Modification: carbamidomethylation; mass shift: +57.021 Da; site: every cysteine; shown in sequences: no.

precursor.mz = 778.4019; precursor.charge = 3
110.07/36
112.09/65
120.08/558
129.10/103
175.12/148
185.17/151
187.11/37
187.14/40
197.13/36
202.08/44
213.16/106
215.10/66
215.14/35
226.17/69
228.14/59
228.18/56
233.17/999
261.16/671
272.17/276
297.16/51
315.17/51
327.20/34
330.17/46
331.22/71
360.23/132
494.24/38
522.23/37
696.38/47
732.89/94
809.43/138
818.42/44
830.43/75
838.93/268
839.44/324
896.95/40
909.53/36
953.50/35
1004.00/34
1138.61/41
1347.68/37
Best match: VDLTLDPDTAHPALMLSPDRR (0.90)
Chemical formula: C100H165N29O33S
Share of listed intensity explained: 23%
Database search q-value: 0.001
Source protein: E3 ubiquitin-protein ligase TRIM41 (TRIM41, Q8WV44)
Residues: 431-451
Protein's organism: Homo sapiens
Annotation:
m/z 110.07: imm. H
m/z 112.09: imm. R-NH3
m/z 175.12: y(1)
m/z 187.11: a(2)
m/z 215.10: b(2)
m/z 331.22: y(2)
m/z 732.89: y(13)^2
m/z 830.43: y(15)-NH3^2
m/z 838.93: y(15)^2
m/z 839.44: y(15)^2+i
m/z 1138.61: y(10)-NH3

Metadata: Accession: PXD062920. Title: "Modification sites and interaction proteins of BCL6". Sample origin: Homo sapiens. Sample conditions: material: BCL6 immunocomplex gel band; extract: BCL6 immunoprecipitation, in-gel trypsin digest; treatment: bait: BCL6. Enzymatic digestion was performed using trypsin. Tandem mass spectra were obtained on Orbitrap Fusion Lumos by means of HCD fragmentation.